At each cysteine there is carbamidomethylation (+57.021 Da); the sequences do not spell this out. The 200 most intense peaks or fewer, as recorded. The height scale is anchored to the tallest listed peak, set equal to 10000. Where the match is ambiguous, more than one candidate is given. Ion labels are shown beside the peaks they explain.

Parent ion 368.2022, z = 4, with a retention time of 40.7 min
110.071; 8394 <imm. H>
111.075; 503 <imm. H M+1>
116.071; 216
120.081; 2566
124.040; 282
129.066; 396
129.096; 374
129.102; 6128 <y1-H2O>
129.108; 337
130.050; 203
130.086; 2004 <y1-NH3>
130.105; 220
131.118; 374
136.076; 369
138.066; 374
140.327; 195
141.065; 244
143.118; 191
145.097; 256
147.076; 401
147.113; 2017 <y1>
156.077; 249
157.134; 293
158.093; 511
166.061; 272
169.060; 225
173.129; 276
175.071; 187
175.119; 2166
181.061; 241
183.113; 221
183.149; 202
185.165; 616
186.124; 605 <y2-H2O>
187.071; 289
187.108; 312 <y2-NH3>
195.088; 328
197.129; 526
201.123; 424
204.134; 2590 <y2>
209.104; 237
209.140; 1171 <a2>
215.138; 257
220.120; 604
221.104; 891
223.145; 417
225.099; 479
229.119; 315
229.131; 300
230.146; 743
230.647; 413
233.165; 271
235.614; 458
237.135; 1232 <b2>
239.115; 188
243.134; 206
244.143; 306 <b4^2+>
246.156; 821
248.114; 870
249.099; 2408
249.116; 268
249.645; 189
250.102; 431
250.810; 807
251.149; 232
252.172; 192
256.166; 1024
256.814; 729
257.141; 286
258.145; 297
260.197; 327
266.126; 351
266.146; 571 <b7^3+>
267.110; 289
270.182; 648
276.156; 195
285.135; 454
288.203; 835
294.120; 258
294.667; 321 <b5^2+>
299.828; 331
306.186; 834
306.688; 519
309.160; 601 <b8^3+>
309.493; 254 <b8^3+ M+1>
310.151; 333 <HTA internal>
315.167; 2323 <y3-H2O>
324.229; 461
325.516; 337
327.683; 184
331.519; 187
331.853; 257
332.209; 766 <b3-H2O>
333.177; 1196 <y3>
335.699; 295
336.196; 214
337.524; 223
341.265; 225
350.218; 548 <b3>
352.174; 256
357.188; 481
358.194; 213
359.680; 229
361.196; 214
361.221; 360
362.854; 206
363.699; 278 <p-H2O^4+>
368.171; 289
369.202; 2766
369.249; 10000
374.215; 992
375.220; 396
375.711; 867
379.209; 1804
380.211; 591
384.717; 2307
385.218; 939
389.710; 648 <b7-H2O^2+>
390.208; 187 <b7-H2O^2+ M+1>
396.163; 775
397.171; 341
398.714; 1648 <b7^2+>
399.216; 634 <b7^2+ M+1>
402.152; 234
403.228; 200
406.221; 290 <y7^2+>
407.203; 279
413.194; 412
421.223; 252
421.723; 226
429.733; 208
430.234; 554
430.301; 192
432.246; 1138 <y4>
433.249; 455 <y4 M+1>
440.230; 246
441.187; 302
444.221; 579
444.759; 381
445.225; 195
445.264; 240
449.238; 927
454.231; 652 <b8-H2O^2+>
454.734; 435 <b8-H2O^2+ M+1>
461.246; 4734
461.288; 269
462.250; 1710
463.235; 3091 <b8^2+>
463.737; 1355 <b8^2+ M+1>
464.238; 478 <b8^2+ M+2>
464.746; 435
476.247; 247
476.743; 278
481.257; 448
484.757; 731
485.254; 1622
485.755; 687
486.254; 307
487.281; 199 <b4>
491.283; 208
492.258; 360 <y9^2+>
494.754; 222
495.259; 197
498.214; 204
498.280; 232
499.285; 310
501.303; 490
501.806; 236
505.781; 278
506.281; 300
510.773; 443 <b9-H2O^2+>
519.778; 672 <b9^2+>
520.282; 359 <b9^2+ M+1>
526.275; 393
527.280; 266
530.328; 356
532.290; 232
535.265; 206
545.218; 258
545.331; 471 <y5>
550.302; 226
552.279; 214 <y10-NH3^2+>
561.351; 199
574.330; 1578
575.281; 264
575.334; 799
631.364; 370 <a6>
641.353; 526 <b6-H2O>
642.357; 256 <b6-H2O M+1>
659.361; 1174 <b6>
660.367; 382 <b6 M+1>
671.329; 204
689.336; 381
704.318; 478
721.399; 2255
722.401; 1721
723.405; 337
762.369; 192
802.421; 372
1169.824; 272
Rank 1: HVLHTAHELVEGK
How sure: 0.99
Other candidates: n/a
Modifications: none | Formula: C65H104N20O19 | Monoisotopic mass: 1468.7787 Da | Precursor mass error: +0.7 ppm | Share of listed intensity explained: 35% | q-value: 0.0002 | Neutral mass: 1468.780 Da | Order not fixed by the main ion series: H1-V2
Probably mixed in: IQHFISQAR (3+, m/z 367.21): y1 175.12, y2 246.16, y3 374.22, b3 379.21, y4 461.25, b4 526.28, y5 574.33, y6 721.40

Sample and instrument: Enzyme: trypsin. Mass spectrometer Orbitrap Exploris 480, fragmentation HCD.